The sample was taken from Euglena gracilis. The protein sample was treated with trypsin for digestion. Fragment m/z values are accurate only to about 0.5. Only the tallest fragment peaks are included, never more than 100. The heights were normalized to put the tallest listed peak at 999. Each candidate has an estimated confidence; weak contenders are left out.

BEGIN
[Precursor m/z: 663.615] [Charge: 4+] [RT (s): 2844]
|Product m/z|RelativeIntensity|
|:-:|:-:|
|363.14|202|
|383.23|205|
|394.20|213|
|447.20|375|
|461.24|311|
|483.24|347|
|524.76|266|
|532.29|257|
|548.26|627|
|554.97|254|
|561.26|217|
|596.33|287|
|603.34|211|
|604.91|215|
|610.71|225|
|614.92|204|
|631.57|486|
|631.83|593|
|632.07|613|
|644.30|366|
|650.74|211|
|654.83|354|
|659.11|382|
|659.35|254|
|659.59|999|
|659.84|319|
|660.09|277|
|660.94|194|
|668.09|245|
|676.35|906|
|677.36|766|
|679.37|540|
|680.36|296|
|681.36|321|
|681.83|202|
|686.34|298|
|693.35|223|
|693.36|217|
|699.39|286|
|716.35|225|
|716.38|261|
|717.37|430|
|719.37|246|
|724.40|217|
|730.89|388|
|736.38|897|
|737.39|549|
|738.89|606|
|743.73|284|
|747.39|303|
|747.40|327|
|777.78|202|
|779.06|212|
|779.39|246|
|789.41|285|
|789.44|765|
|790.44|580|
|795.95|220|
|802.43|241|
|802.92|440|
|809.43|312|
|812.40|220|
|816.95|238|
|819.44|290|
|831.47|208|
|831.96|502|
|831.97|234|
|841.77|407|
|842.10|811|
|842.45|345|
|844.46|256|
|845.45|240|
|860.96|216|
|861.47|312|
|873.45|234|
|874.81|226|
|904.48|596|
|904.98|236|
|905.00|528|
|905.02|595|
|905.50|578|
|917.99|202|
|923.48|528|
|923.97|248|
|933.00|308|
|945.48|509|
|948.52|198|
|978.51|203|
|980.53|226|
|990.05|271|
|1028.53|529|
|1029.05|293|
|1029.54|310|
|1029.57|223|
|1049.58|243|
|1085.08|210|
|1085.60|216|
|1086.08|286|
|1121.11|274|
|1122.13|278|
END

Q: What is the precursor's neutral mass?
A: Multiplying (m/z − 1.00728) by 4 gives a neutral mass of 2650.431 Da.

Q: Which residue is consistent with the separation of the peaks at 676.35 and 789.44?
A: That is a gap of 113.09, so it matches leucine or isoleucine (L/I) (residue mass 113.08).

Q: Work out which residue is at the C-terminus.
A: That is lysine (K).

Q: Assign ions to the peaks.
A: 394.20 b(3)-H2O; 447.20 y(4); 483.24 b(4); 548.26 y(5); 596.33 b(5); 659.11 precursor-H2O⁴⁺; 676.35 y(6); 681.83 b(12)²⁺; 738.89 b(13)²⁺; 789.44 y(7); 802.92 b(14)²⁺; 842.10 y(23)³⁺; 844.46 b(7); 861.47 y(16)²⁺; 904.48 y(17)²⁺; 1028.53 y(19)²⁺; 1085.08 y(20)²⁺

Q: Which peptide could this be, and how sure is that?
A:
#1 KPWALTFSFGRALQASTLKTWGGK (prob. 0.99)